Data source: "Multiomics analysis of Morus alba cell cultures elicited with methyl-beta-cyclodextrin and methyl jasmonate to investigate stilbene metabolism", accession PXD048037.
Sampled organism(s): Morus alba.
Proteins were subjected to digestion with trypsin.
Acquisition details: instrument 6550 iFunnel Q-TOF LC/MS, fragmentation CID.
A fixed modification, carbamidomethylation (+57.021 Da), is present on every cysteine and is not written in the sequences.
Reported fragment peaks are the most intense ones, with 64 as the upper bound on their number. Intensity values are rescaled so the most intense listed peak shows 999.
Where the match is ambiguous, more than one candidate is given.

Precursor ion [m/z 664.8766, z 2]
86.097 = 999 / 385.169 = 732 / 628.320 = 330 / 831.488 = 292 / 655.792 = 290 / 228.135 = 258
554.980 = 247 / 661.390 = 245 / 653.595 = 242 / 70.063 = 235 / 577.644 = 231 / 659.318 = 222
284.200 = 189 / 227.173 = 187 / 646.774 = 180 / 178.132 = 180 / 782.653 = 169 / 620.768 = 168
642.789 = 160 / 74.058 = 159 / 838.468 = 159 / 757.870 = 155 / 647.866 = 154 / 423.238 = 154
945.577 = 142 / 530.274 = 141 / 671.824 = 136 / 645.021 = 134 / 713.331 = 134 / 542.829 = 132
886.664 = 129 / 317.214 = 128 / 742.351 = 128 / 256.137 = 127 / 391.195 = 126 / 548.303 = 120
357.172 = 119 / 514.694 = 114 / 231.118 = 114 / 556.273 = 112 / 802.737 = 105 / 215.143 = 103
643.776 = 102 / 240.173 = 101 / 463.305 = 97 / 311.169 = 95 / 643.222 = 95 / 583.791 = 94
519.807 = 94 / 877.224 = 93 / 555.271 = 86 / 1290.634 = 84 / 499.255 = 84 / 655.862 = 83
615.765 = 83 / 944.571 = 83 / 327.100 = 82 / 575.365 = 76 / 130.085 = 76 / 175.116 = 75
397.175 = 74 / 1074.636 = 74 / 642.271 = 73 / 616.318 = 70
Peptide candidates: {"(fo)-NIEIGIIGTDKK": "very likely, 85%"}
Calculated mass: 1327.7347 Da; Precursor error: +2.9 ppm; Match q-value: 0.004; Neutral mass: 1327.739 Da; Order not fixed by the main ion series: N1-E3, T9-K12
Peak annotations: 74.058 Imm-T; 86.097 Imm-L/I; 130.085 y1-NH3; 228.135 a2; 357.172 a3; 385.169 b3; 548.303 y5; 555.271 b5; 655.862 precursor-H2O(2+); 661.390 y6; 831.488 y8; 838.468 b8; 944.571 y9